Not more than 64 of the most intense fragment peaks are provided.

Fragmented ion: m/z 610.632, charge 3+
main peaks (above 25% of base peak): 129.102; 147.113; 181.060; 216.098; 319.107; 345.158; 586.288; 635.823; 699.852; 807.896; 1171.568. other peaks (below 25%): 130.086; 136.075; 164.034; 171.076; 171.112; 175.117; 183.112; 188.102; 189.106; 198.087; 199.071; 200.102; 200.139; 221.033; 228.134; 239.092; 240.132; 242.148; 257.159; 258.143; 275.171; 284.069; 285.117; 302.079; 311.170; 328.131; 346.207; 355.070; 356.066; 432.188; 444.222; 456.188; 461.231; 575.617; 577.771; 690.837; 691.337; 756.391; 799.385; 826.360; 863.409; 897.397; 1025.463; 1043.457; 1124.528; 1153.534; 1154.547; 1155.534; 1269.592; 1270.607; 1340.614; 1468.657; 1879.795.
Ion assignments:
147.113,y1
275.171,y2
346.207,y3
461.231,y4
1171.568,y10
586.288,y10²⁺
635.823,y11²⁺
699.852,y12²⁺
756.391,y13²⁺
807.896,y14²⁺
216.098,b2
319.107,b3
432.188,b4
129.102,y1-H2O
130.086,y1-NH3
257.159,y2-H2O
258.143,y2-NH3
1154.547,y10-NH3
577.771,y10-NH3²⁺
691.337,y12-NH3²⁺
799.385,y14-NH3²⁺
863.409,y15-NH3²⁺
198.087,b2-H2O
199.071,b2-NH3
302.079,b3-NH3
1153.534,b10-NH3
188.102,a2
200.102,int AQ
200.139,int QV-CO
228.134,int QV
242.148,int LQ
345.158,int QCL
ID: SQCLQVPEREAQDAQK
Estimated confidence: 99%
Calculated monoisotopic mass: 1828.8738 Da
Share of listed intensity explained: 76%
Protein match: Programmed cell death protein 2-like (PDCD2L, Q9BRP1)
Position in protein: 98-113
Precursor neutral mass: 1828.874 Da

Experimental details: Source organism: Homo sapiens. Recorded for this sample: strain: HEK293; material: cell lysate; extract: GFP-Trap affinity pull-down. The protein sample was treated with trypsin for digestion. Peptides were fragmented with HCD and the spectra were recorded on Q Exactive HF-X.